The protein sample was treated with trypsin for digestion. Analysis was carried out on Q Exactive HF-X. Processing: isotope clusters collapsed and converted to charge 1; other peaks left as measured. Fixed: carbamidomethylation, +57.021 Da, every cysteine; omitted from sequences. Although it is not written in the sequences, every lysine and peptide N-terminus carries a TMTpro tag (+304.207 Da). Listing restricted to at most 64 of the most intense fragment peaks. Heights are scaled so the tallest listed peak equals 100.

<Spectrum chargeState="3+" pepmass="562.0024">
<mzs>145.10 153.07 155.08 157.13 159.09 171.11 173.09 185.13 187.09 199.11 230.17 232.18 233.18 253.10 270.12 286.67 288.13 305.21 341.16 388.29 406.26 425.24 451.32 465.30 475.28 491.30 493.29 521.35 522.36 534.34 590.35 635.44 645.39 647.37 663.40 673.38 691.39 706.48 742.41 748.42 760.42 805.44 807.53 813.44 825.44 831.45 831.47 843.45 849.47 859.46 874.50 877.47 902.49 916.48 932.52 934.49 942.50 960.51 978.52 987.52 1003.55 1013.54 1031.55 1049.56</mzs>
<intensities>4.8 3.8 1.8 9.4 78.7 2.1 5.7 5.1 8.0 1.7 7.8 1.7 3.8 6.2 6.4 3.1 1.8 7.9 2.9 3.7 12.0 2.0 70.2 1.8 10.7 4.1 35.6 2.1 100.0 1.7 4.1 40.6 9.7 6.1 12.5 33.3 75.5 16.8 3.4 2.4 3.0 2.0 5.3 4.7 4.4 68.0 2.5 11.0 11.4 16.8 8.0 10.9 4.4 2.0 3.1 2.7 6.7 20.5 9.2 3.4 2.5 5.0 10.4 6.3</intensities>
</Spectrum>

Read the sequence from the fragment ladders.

For precursor m/z 562.0024 and charge 3+: neutral mass 1682.985 Da.

y ions: C-terminus first, starting mass water plus a proton (19.018):
y1 451.32: +432.30 = K(+304.21)
y2 522.36: +71.04 = A
y3 635.44: +113.08 = L/I
y4 706.48: +71.04 = A
y5 807.53: +101.05 = T
End of the y ladder to MH+: 876.46 = a gap that this step does not resolve

b series (read from the N-terminus; start 1.007, a proton):
b1 406.26: +405.25 = T with the terminal +304.21
b2 493.29: +87.03 = S
b3 590.35: +97.06 = P
b4 691.39: +101.04 = T
b5 877.47: +186.08 = W
b6 978.52: +101.05 = T
b7 1049.56: +71.04 = A
Remainder from the last b ion to MH+ minus water: 616.42 = a gap that this step does not resolve

The peptide comes out as TSPTWTALAK, calculated mass 1682.985 Da. Telling L from I takes more than these masses.

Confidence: 99%
Peaks accounted for:
451.32 → y1
522.36 → y2
635.44 → y3
706.48 → y4
807.53 → y5
406.26 → b1
493.29 → b2
590.35 → b3
691.39 → b4
877.47 → b5
978.52 → b6
1049.56 → b7
475.28 → b2-H2O
673.38 → b4-H2O
859.46 → b5-H2O
960.51 → b6-H2O
1031.55 → b7-H2O
465.30 → a2
663.40 → a4
145.10 → internal-TA-CO
155.08 → internal-TA-H2O
157.13 → internal-AL-CO
171.11 → internal-PT-CO
173.09 → internal-TA
185.13 → internal-AL
199.11 → internal-PT
270.12 → internal-TW-H2O
288.13 → internal-TW
159.09 → imm(W)
305.21 → cleaved tag